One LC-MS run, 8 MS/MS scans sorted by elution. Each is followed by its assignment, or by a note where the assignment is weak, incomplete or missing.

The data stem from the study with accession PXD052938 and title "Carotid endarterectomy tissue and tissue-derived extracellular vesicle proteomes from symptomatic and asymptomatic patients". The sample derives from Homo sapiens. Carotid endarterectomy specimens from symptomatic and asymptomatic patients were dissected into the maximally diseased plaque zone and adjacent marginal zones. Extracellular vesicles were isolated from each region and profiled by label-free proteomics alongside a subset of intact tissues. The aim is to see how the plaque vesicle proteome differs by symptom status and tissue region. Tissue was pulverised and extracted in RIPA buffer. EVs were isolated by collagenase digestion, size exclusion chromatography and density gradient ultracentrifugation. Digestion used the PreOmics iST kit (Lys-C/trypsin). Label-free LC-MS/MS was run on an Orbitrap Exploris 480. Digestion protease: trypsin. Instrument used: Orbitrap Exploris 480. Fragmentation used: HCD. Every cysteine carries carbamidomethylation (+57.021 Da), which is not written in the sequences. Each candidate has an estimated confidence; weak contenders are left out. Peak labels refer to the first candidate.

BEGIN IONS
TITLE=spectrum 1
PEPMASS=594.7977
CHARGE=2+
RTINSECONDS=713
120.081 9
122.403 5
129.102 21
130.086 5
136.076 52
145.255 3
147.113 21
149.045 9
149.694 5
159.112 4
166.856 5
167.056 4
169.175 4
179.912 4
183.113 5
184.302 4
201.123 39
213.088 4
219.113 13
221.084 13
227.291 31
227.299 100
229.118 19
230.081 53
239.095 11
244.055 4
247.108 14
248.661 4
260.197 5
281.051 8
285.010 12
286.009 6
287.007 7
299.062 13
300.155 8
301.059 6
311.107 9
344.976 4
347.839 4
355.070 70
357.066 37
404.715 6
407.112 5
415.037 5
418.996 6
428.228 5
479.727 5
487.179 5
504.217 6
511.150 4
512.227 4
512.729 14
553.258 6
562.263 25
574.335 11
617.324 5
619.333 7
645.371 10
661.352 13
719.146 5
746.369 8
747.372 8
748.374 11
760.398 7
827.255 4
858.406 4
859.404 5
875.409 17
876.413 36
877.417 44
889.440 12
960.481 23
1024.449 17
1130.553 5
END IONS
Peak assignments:
ion	m/z
y1 +K	147.113
y4 +PW(ox)K	574.335
y5 +A	645.371
y6 +D	760.398
y7 +E	889.440
y8 +A	960.481
b2 +DL	229.118
b3 +A	300.155
y1-H2O	129.102
y1-NH3	130.086
a2	201.123
Candidates, best first:
* DLAEDAPW(ox)KK | 0.35
* DLAEDAP(ox)WKK | 0.30
* other | 0.35
Too few site-determining ions to place the modification firmly.

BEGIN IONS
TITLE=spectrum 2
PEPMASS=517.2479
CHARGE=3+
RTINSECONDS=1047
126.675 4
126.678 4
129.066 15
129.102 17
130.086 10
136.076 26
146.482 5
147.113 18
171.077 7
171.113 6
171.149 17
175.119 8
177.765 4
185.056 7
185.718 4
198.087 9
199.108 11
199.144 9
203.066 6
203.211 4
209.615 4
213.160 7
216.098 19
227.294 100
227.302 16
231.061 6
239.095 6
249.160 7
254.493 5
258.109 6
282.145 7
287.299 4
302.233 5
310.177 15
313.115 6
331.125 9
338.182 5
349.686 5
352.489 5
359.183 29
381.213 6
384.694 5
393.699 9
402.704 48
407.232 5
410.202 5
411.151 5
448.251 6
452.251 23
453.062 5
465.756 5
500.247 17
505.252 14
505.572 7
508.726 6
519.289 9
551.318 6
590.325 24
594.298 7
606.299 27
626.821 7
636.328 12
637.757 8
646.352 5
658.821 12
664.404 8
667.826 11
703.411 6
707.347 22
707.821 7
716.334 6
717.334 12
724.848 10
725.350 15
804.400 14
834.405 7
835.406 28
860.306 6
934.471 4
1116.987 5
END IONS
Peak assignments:
ion	m/z
y1 +K	147.113
y2 +Y	310.177
y3 +A	381.213
y4 +A	452.251
y5 +V	551.318
y6 +L	664.404
y8^2+ +HQ(deam)	465.756
y11^2+ +EQM(ox)	667.826
y12^2+ +N	724.848
b2 +TN	216.098
y1-H2O	129.102
y1-NH3	130.086
y11-H2O^2+	658.821
y12-NH3^2+	716.334
b2-H2O	198.087
imm(Y)	136.076
y12^2+ isotope	725.350
Candidates, best first:
* TNEQM(ox)HQ(deam)LVAAYK | 0.85
* TNEQ(deam)M(ox)HQLVAAYK | 0.10
Too few site-determining ions to place the modification firmly.
Molecular formula: C66H104N18O23S
Matched intensity: 24%
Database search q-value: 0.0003

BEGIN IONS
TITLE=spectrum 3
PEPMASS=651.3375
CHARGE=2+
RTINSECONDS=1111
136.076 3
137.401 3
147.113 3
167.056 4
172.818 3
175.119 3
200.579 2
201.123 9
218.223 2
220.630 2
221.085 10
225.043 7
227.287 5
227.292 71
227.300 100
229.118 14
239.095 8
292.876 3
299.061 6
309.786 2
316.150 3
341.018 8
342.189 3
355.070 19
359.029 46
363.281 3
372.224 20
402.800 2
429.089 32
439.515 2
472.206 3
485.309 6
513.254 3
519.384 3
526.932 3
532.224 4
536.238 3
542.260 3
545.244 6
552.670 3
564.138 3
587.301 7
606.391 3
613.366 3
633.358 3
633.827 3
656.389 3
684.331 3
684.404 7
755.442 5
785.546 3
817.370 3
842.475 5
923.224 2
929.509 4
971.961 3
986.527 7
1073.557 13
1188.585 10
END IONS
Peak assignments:
ion	m/z
y1 +K	147.113
y3 +PQ	372.224
y4 +L	485.309
y5 +Q	613.366
y6 +A	684.404
y7 +A	755.442
y8 +S	842.475
y9 +S	929.509
y10 +G	986.527
y11 +S	1073.557
y12 +D	1188.585
b2 +ID	229.118
b3 +S	316.150
b9	817.370
a2	201.123
Candidates, best first:
* IDSGSSAAQLPQK | 0.99
Molecular formula: C54H92N16O21
Matched intensity: 21%
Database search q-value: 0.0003

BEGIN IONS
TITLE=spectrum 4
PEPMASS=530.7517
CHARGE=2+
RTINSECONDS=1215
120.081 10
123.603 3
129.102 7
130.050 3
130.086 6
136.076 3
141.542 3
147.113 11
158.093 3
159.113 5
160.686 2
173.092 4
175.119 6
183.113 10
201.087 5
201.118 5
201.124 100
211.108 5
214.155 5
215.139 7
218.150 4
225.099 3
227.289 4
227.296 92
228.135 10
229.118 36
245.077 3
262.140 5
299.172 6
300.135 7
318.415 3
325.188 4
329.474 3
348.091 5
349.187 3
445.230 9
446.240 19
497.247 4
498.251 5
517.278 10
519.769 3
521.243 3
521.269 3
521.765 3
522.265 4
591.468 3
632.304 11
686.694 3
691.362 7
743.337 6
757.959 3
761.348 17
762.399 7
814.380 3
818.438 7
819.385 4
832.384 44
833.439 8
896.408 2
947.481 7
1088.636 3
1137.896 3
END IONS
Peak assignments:
ion	m/z
y1 +K	147.113
y2 +W(ox)	349.187
y3 +P	446.240
y4 +A	517.278
y5 +D	632.304
y6 +E	761.348
y7 +A	832.384
b2 +DL	229.118
y1-H2O	129.102
y1-NH3	130.086
y6-H2O	743.337
y7-H2O	814.380
b2-H2O	211.108
a2	201.124
int. AE-CO	173.092
int. AE	201.087
int. ED	245.077
int. PW(ox)	300.135
Candidates, best first:
* DLAEDAPW(ox)K | 0.70
* other | 0.30

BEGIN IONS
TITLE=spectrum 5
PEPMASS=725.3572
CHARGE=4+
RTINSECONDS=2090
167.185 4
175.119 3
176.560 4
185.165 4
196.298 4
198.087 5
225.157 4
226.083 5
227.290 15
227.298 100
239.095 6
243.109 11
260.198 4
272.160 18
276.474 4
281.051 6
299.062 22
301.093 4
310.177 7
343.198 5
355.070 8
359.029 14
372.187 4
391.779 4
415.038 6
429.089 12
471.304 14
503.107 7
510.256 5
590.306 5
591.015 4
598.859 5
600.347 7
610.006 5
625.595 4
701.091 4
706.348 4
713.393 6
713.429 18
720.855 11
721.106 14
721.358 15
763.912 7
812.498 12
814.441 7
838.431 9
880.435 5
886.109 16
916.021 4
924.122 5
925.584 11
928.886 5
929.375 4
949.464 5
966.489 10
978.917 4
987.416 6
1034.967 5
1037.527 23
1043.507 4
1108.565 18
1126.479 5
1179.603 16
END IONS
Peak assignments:
ion	m/z
y4	471.304
y5 +E	600.347
y6 +L	713.429
y7 +V	812.498
y8 +L	925.584
y11^2+ +N(deam)GV	598.859
y13^2+ +ND	713.393
y14^2+ +T	763.912
y15^2+ +T	814.441
y24^3+	886.109
y25^3+ +N	924.122
b2 +QN	243.109
b18^2+	987.416
b2-NH3	226.083
b17-H2O^2+	928.886
b17-NH3^2+	929.375
b19-H2O^2+	1034.967
p-H2O^4+	720.855
p-NH3^4+	721.106
p-NH3^4+ isotope	721.358
Candidates, best first:
* QNPSTREAEEETTNDN(deam)GVLVLEPARK | 0.80
* other | 0.20

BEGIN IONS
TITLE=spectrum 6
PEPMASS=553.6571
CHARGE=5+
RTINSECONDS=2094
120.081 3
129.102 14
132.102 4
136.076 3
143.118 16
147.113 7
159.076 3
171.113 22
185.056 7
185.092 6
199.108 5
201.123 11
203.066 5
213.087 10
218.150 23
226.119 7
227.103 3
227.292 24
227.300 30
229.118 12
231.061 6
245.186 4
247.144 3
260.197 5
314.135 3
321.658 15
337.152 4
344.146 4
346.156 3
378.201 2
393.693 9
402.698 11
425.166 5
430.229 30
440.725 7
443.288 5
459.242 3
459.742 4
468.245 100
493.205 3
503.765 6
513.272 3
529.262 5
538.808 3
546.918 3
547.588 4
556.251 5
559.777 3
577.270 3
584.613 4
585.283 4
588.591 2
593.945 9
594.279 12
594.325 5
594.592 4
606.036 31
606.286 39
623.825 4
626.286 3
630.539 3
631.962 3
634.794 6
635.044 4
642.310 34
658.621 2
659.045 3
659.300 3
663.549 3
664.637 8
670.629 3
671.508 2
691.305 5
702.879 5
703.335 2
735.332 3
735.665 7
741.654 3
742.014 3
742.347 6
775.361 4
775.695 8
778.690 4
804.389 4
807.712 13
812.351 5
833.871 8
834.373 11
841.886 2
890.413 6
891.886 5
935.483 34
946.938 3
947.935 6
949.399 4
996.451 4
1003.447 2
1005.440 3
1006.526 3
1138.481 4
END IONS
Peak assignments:
ion	m/z
y1 +K	147.113
y2 +A	218.150
y4 +PD	430.229
y6 +PD	642.310
y6^2+	321.658
y7^2+ +I	378.201
y10^2+ +PEH	559.777
y11^2+ +K	623.825
y16^2+	946.938
y18^3+ +SK	703.335
y20^3+ +TD	775.361
y21^3+ +P	807.712
b2 +ID	229.118
b3 +D	344.146
b17^2+	1005.440
b17^3+	670.629
y1-H2O	129.102
a2	201.123
int. DPT	314.135
int. PDPD	425.166
int. PTDSK	529.262
y20^3+ isotope	775.695
Candidates, best first:
* IDDPTDSKPEDW(kyn)DKPEHIPDPDAK | 0.80
* other | 0.20

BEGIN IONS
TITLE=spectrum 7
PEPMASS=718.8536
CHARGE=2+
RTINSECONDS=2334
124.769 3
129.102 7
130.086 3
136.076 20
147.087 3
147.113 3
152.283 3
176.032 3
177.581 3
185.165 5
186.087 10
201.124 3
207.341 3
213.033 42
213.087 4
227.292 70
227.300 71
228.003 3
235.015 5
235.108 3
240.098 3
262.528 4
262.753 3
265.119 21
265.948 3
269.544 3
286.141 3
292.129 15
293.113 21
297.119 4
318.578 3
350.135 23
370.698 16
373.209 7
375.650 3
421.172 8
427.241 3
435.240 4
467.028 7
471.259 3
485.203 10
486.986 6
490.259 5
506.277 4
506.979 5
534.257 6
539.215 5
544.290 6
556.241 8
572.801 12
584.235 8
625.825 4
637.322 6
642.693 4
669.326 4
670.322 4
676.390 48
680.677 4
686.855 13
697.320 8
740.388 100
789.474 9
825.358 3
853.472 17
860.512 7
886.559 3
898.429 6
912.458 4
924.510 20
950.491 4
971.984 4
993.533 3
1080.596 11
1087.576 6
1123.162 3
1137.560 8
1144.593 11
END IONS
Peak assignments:
ion	m/z
y3 +IM(ox)R	435.240
y4 +A	506.277
y6 +PH	740.388
y6^2+	370.698
y7 +L	853.472
y7^2+	427.241
y8 +A	924.510
y9 +Y	1087.576
y9^2+	544.290
y10 +G	1144.593
y10^2+	572.801
y11^2+ +E	637.322
b2 +YE	293.113
b3 +G	350.135
b5 +YA	584.235
b6 +L	697.320
y6-CH4SO	676.390
y7-CH4SO	789.474
y8-CH4SO	860.512
y10-CH4SO	1080.596
a2	265.119
a5	556.241
a6	669.326
p-CH4SO^2+	686.855
int. GYA	292.129
int. EGYA	421.172
imm(Y)	136.076
Candidates, best first:
* YEGYALPHAIM(ox)R | 0.99
Molecular formula: C65H97N17O18S
Matched intensity: 53%
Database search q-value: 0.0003

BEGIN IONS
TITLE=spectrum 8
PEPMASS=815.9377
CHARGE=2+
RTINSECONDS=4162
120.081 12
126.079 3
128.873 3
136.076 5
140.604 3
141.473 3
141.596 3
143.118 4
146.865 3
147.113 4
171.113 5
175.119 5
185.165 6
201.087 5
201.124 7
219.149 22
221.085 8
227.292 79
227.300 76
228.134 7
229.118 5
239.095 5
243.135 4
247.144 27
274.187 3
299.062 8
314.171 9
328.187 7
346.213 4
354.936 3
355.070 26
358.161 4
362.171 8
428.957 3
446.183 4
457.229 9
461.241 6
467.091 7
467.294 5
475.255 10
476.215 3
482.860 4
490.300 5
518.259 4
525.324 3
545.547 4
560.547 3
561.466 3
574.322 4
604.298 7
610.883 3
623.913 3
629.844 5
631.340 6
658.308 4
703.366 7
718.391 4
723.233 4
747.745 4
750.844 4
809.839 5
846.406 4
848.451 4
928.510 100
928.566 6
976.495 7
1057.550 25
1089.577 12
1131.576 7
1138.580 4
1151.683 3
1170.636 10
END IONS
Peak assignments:
ion	m/z
y1 +R	175.119
y2 +V	274.187
y4 +DE	518.259
y5 +I	631.340
y8 +PTV	928.510
y9 +E	1057.550
y10 +L	1170.636
b2 +VF	247.144
b3 +V	346.213
b4 +D	461.241
b5 +L	574.322
b6 +E	703.366
a2	219.149
int. VDL	328.187
int. DLE	358.161
int. FVD	362.171
int. VDLE	457.229
int. FVDL	475.255
imm(F)	120.081
Candidates, best first:
* VFVDLEPTVIDEVR | 0.99
Molecular formula: C74H119N17O24
Matched intensity: 39%
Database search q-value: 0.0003